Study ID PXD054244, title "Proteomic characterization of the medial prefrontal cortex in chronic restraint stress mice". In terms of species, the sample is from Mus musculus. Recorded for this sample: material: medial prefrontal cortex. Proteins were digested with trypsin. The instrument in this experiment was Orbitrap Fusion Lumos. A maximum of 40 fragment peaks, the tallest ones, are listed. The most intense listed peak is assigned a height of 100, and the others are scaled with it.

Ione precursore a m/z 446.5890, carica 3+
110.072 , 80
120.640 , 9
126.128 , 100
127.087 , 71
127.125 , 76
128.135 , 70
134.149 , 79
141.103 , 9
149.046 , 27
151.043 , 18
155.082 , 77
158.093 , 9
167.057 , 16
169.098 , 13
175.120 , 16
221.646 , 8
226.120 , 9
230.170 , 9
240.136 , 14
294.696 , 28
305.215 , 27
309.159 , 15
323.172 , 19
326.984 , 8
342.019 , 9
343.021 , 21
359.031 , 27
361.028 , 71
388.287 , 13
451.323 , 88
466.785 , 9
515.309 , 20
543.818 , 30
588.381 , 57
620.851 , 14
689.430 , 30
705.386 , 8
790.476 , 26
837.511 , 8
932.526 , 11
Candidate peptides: {"PAGWAARRSLPR": "very low"}
Observed mass: 1336.745 Da
Ions assigned: 141.103 (a(2)); 158.093 (y(1)-NH3); 169.098 (b(2)); 175.120 (y(1)); 226.120 (b(3)); 620.851 (y(11)²⁺); 837.511 (y(7)-H2O)